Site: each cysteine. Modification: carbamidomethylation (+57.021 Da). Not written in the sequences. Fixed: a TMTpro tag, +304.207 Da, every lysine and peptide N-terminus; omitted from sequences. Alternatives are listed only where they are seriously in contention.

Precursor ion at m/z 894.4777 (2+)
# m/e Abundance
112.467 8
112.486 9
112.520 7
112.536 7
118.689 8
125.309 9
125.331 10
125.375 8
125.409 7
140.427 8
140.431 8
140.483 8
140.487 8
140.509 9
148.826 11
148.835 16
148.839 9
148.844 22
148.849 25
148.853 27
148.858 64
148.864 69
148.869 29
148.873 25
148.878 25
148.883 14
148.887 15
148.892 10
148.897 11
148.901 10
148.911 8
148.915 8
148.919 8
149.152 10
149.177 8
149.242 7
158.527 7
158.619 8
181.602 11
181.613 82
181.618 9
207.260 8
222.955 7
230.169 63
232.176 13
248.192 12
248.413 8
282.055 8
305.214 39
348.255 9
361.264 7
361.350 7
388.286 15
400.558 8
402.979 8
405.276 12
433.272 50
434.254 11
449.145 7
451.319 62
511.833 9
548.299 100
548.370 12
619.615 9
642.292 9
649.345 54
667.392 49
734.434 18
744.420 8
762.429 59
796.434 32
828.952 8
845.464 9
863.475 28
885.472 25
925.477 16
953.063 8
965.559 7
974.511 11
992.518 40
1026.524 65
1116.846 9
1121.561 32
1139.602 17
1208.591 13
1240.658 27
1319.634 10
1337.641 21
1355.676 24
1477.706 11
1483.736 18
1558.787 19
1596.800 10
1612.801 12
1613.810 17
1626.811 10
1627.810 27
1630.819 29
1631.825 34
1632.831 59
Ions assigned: 451.319: y1; 667.392: y3; 796.434: y4; 925.477: y5; 1026.524: y6; 1139.602: y7; 1240.658: y8; 1355.676: y9; 433.272: b1; 548.299: b2; 649.345: b3; 762.429: b4; 863.475: b5; 992.518: b6; 1121.561: b7; 1208.591: b8; 1337.641: b9; 744.420: b4-H2O; 845.464: b5-H2O; 974.511: b6-H2O; 1319.634: b9-H2O; 405.276: a1; 734.434: a4; 885.472: prec-H2O++; 305.214: tag ion
Peptide: QDTITEESEK (confidence 99%)
Formula: C63[13C]14H128N14[15N]4O29 | Monoisotopic mass: 1786.9446 Da | Bond coverage: 9 of 9 | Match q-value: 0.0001 | From protein: Pre-mRNA cleavage complex 2 protein Pcf11 (PCF11, O94913) | Organism: Homo sapiens | Neutral mass: 1786.941 Da

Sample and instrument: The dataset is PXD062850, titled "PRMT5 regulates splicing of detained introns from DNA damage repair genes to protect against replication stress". Sample species: Homo sapiens. Sample details: material: Merkel cell carcinoma cells. The protease here was trypsin. The spectra come from Orbitrap Eclipse, and fragmentation was by HCD.